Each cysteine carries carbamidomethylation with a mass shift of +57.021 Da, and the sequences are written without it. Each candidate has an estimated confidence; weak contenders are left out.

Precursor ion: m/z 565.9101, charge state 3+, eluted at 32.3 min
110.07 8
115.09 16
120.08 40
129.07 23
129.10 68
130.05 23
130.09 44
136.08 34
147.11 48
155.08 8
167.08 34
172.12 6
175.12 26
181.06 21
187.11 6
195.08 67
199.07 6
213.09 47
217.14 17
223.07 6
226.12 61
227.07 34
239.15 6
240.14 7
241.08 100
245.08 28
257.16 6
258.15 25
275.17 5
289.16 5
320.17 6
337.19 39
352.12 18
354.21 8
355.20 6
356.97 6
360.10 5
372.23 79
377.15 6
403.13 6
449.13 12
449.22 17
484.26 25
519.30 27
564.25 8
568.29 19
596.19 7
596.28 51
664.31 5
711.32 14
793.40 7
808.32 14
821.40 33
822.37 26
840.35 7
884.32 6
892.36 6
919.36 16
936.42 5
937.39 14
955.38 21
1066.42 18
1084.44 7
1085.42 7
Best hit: (pyro)-QEEDEDYREFPQK (0.99)
Calculated monoisotopic mass: 1694.7060 Da
Mass error: +1.4 ppm
Intensity explained: 49%
Cleavages seen: 6 of 12
Source protein: Zinc finger protein 512 (ZNF512, Q96ME7)
Location: 107-119
Taxon: Homo sapiens
Measured neutral mass: 1694.708 Da
Assignments:
110.07 8 unassigned
115.09 16 unassigned
120.08 40 F immonium
129.07 23 unassigned
129.10 68 y1-H2O
130.05 23 unassigned
130.09 44 y1-NH3
136.08 34 Y immonium
147.11 48 y1
155.08 8 unassigned
167.08 34 unassigned
172.12 6 unassigned
175.12 26 unassigned
181.06 21 unassigned
187.11 6 unassigned
195.08 67 unassigned
199.07 6 unassigned
213.09 47 a2
217.14 17 unassigned
223.07 6 b2-H2O
226.12 61 unassigned
227.07 34 unassigned
239.15 6 unassigned
240.14 7 unassigned
241.08 100 b2
245.08 28 unassigned
257.16 6 y2-H2O
258.15 25 y2-NH3
275.17 5 y2
289.16 5 unassigned
320.17 6 unassigned
337.19 39 unassigned
352.12 18 b3-H2O
354.21 8 y3-H2O
355.20 6 y3-NH3
356.97 6 unassigned
360.10 5 DED internal
372.23 79 y3
377.15 6 unassigned
403.13 6 unassigned
449.13 12 unassigned
449.22 17 YRE internal
484.26 25 y7²⁺
519.30 27 y4
564.25 8 EDYR internal
568.29 19 unassigned
596.19 7 b5-H2O
596.28 51 YREF internal
664.31 5 unassigned
711.32 14 unassigned
793.40 7 unassigned
808.32 14 unassigned
821.40 33 unassigned
822.37 26 unassigned
840.35 7 unassigned
884.32 6 unassigned
892.36 6 unassigned
919.36 16 unassigned
936.42 5 unassigned
937.39 14 unassigned
955.38 21 unassigned
1066.42 18 unassigned
1084.44 7 unassigned
1085.42 7 unassigned

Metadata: The biological source of the sample is Homo sapiens. Protein cleavage by trypsin. Peptide fragmentation: HCD.